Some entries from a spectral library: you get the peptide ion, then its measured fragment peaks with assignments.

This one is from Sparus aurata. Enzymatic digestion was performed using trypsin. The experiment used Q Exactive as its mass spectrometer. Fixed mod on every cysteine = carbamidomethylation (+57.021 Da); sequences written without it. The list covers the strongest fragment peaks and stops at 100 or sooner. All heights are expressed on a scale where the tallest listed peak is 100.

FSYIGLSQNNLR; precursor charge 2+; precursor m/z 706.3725
-----
• 101.071 → 11 "imm Q";
• 102.055 → 17;
• 104.053 → 7;
• 110.071 → 15;
• 115.086 → 6;
• 120.080 → 45 "imm F";
• 129.065 → 4;
• 129.102 → 27;
• 130.049 → 6;
• 130.086 → 11;
• 136.075 → 100 "imm Y";
• 141.101 → 3;
• 143.117 → 9 "internal-IG-CO";
• 147.076 → 5;
• 147.112 → 19;
• 155.081 → 3;
• 157.097 → 5;
• 157.133 → 4;
• 158.091 → 4 "y1-NH3";
• 159.076 → 3;
• 159.091 → 5;
• 167.081 → 4;
• 169.096 → 3;
• 169.133 → 4;
• 171.112 → 5 "internal-IG";
• 173.091 → 3;
• 173.128 → 6 "internal-LS-CO";
• 175.118 → 25 "y1";
• 183.148 → 5;
• 185.055 → 3;
• 185.091 → 8;
• 185.128 → 4;
• 185.164 → 5;
• 186.087 → 3;
• 186.123 → 3;
• 187.070 → 6;
• 187.143 → 4;
• 197.127 → 5;
• 199.070 → 3;
• 199.107 → 4;
• 200.102 → 3;
• 201.122 → 9 "internal-LS";
• 202.081 → 3;
• 207.112 → 10 "a2";
• 212.102 → 4;
• 213.086 → 3;
• 215.138 → 7;
• 216.097 → 6 "internal-SQ";
• 217.096 → 7 "b2-H2O";
• 223.107 → 5 "internal-SY-CO";
• 226.117 → 5;
• 228.133 → 5 "internal-NL";
• 229.117 → 3;
• 235.106 → 7 "b2";
• 241.081 → 4;
• 241.128 → 3;
• 243.133 → 4;
• 244.164 → 9;
• 249.158 → 17 "internal-YI-CO";
• 251.101 → 5 "internal-SY";
• 254.148 → 3;
• 258.107 → 4;
• 258.143 → 3 "internal-GLS";
• 260.195 → 4;
• 277.154 → 3 "internal-YI";
• 288.202 → 4 "y2";
• 334.174 → 5 "internal-YIG";
• 338.180 → 10;
• 339.200 → 5;
• 360.196 → 3;
• 380.158 → 26 "b3-H2O";
• 398.169 → 6 "b3";
• 403.196 → 4;
• 483.257 → 3;
• 516.287 → 11 "y4";
• 582.358 → 9;
• 586.290 → 5;
• 587.325 → 5;
• 639.332 → 3;
• 644.345 → 6 "y5";
• 655.326 → 3;
• 674.353 → 8;
• 683.837 → 3;
• 691.352 → 4;
• 699.373 → 3;
• 731.375 → 30 "y6";
• 738.418 → 3;
• 812.456 → 4;
• 821.423 → 6;
• 822.406 → 3;
• 844.459 → 12 "y7";
• 884.452 → 5 "y8-NH3";
• 901.480 → 70 "y8";
• 908.443 → 3;
• 920.461 → 3;
• 928.348 → 5;
• 1014.563 → 19 "y9";
• 1073.520 → 6;
• 1177.619 → 4 "y10";
• 1265.651 → 3
-----
ID confidence: 0.99

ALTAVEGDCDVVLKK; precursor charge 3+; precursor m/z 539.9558
-----
• 120.080 → 28;
• 127.086 → 10;
• 129.065 → 5;
• 129.102 → 53 "y1-H2O";
• 130.086 → 21 "y1-NH3";
• 133.042 → 10 "imm C(cam)";
• 136.075 → 26;
• 143.117 → 26;
• 145.097 → 29;
• 147.112 → 40 "y1";
• 155.081 → 6;
• 157.133 → 100 "a2";
• 160.078 → 5;
• 167.081 → 18;
• 169.096 → 5;
• 169.133 → 6;
• 171.112 → 26;
• 173.091 → 44;
• 173.128 → 11;
• 175.118 → 18;
• 180.101 → 11;
• 183.112 → 5;
• 185.091 → 14;
• 185.128 → 35 "b2";
• 185.164 → 86;
• 187.107 → 41;
• 187.143 → 11;
• 197.128 → 16;
• 199.180 → 11;
• 201.122 → 23;
• 213.086 → 6;
• 213.159 → 28;
• 215.102 → 6;
• 215.138 → 15;
• 217.081 → 5;
• 227.174 → 6;
• 229.117 → 23;
• 233.094 → 12;
• 233.164 → 7;
• 242.149 → 5;
• 242.185 → 8;
• 243.079 → 6;
• 243.133 → 6;
• 244.164 → 22;
• 245.076 → 9;
• 258.144 → 7;
• 268.164 → 10 "b3-H2O";
• 272.159 → 11 "internal-TAV";
• 275.206 → 17 "y2";
• 276.154 → 6;
• 284.195 → 17;
• 286.175 → 7 "b3";
• 328.185 → 11;
• 339.201 → 9 "b4-H2O";
• 341.217 → 75;
• 358.159 → 9;
• 366.128 → 6;
• 381.223 → 7;
• 388.290 → 15 "y3";
• 409.185 → 6;
• 431.244 → 7 "y7^2+";
• 444.279 → 5;
• 445.137 → 17;
• 446.234 → 11;
• 487.358 → 16 "y4";
• 505.238 → 6;
• 510.232 → 30;
• 517.268 → 14 "y9^2+";
• 556.306 → 14;
• 559.318 → 10;
• 572.784 → 17 "y10-H2O^2+";
• 581.789 → 17 "y10^2+";
• 586.426 → 9 "y5";
• 594.269 → 9;
• 607.317 → 10;
• 613.327 → 20;
• 623.315 → 23;
• 631.324 → 18 "y11^2+";
• 666.841 → 8 "y12^2+";
• 684.364 → 30;
• 688.359 → 14;
• 701.453 → 8 "y6";
• 717.362 → 11 "y13^2+";
• 752.357 → 21;
• 797.448 → 11;
• 803.385 → 67;
• 814.401 → 7;
• 816.435 → 9;
• 819.419 → 11;
• 834.442 → 6;
• 845.432 → 6;
• 861.482 → 9 "y7";
• 867.383 → 93;
• 912.417 → 8;
• 916.468 → 9;
• 980.466 → 14;
• 1033.530 → 30 "y9";
• 1144.558 → 5 "y10-H2O";
• 1162.572 → 26 "y10";
• 1261.640 → 6 "y11"
-----
ID confidence: 0.99

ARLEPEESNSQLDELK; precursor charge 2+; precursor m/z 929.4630
-----
• 129.102 → 51 "y1-H2O";
• 130.086 → 25 "y1-NH3";
• 143.267 → 27;
• 147.112 → 84 "y1";
• 168.038 → 22;
• 187.459 → 26;
• 196.444 → 43;
• 211.119 → 32 "b2-NH3";
• 260.196 → 69 "y2";
• 314.055 → 25;
• 389.238 → 55 "y3";
• 470.269 → 57 "b4";
• 504.266 → 44 "y4";
• 610.668 → 29;
• 617.349 → 42 "y5";
• 737.437 → 28;
• 785.785 → 42;
• 825.409 → 56 "b7";
• 912.438 → 40 "b8";
• 920.459 → 56 "p-H2O^2+";
• 1113.520 → 29 "b10";
• 1206.390 → 28;
• 1263.842 → 26;
• 1354.659 → 47 "b12";
• 1388.652 → 40 "y12";
• 1469.689 → 70 "b13";
• 1494.061 → 31;
• 1533.891 → 28;
• 1598.721 → 100 "b14";
• 1600.730 → 39;
• 1689.076 → 29
-----
ID confidence: 0.99